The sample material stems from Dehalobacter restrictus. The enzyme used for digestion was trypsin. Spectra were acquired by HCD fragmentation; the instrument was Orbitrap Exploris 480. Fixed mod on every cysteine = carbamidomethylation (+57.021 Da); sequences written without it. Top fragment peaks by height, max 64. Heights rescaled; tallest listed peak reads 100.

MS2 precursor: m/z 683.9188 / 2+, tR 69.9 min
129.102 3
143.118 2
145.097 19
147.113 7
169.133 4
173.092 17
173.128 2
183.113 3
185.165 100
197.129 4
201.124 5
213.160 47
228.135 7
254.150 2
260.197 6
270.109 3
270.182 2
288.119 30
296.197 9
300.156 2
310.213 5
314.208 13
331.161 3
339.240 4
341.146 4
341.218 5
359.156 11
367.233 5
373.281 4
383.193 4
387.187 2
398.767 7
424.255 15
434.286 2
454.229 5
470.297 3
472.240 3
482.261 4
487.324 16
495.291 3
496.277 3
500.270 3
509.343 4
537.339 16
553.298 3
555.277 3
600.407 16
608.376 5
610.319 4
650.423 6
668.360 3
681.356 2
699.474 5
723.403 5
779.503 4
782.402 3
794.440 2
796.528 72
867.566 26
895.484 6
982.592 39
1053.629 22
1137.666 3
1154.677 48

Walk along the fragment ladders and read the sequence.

Neutral mass 1365.823 Da (precursor m/z 683.9188, 2+).

The y ladder begins at 19.018 (water plus a proton) and is read from the C-terminus:
y1 147.113: +128.095 = K
y2 260.197: +113.084 = L/I
y3 373.281: +113.084 = L/I
y4 487.324: +114.043 = N
y5 600.407: +113.083 = L/I
y6 699.474: +99.067 = V
y7 796.528: +97.054 = P
y8 867.566: +71.038 = A
y9 982.592: +115.026 = D
y10 1053.629: +71.037 = A
y11 1154.677: +101.048 = T
Going from the last y ion to the whole peptide (MH+): 212.15 = a gap that fits L/I + V (order open)

b ions: N-terminus first, starting mass one proton (1.007):
b2 213.160: +212.153 = a gap that fits L/I + V (order open)
b3 314.208: +101.048 = T
b(n) 500.270: +186.062 = a gap that fits W, or A + D, or E + G (order open)
b(n) 668.360: +168.090 = a gap that fits A + P (order open)

The steps fix [212.153 Da]TADAPVLNLLK, where a mass stands for residues that they leave open. L stands for leucine or isoleucine, which have the same mass.

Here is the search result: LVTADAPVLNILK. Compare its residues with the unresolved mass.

212.153 = LV (calculated 212.152)
The peptide's calculated mass is 1365.823 Da.

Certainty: secure, 99%
Identified fragments:
mz,ion
147.113,y1
260.197,y2
373.281,y3
487.324,y4
600.407,y5
699.474,y6
796.528,y7
398.767,y7++
867.566,y8
434.286,y8++
982.592,y9
1053.629,y10
1154.677,y11
213.160,b2
314.208,b3
500.270,b5
668.360,b7
129.102,y1-H2O
470.297,y4-NH3
779.503,y7-NH3
296.197,b3-H2O
367.233,b4-H2O
482.261,b5-H2O
553.298,b6-H2O
185.165,a2
145.097,internal TA-CO
169.133,internal PV-CO
173.092,internal TA
173.128,internal VT-CO
183.113,internal VT-H2O
197.129,internal PV
201.124,internal VT
228.135,internal LN
270.109,internal TAD-H2O
288.119,internal TAD
310.213,internal PVL
341.218,internal LNI
359.156,internal TADA
383.193,internal DAPV
387.187,internal VTAD
424.255,internal PVLN
537.339,internal PVLNI
650.423,internal PVLNIL